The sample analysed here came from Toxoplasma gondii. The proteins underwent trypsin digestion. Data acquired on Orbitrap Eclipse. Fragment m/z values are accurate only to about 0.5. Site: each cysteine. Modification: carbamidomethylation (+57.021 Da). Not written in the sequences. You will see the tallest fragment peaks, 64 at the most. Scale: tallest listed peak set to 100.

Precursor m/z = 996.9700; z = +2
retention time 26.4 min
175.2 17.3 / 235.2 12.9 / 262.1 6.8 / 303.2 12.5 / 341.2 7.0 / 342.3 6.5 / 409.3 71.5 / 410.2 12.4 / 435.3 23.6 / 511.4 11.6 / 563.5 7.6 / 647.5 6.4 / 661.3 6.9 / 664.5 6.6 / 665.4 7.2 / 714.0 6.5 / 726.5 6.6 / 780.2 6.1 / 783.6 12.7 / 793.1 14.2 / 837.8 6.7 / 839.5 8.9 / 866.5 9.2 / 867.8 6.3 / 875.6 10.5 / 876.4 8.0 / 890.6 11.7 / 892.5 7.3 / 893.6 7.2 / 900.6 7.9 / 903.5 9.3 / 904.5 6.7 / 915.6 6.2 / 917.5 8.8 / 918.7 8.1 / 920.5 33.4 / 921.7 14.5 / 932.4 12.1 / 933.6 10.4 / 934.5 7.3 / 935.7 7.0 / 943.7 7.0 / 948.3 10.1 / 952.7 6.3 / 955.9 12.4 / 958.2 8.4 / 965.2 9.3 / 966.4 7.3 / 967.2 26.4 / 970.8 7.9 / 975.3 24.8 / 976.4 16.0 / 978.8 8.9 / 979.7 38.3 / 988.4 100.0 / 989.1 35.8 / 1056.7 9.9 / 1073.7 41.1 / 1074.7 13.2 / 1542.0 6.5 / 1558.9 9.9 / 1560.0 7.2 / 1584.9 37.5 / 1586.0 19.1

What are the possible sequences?
YRDQYGHPHTTLDFSR
Reliability: very high, 99%

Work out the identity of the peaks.
175.2: y1; 262.1: y2; 303.2: b2-NH3; 409.3: y3; 410.2: y3 isotope; 435.3: b3; 563.5: b4; 726.5: b5; 780.2: y13++; 783.6: b6; 793.1: b13++; 837.8: y14++; 839.5: y7; 866.5: b14++; 892.5: a7; 903.5: b7-NH3; 904.5: b7-NH3 isotope; 915.6: y15++; 920.5: b7; 921.7: b7 isotope; 988.4: p-H2O++; 1056.7: y9-NH3; 1073.7: y9; 1074.7: y9 isotope; 1542.0: y13-NH3; 1558.9: y13; 1560.0: y13 isotope; 1584.9: b13; 1586.0: b13 isotope

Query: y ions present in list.
y1, y2, y3, y7, y9, y13, y14 and y15.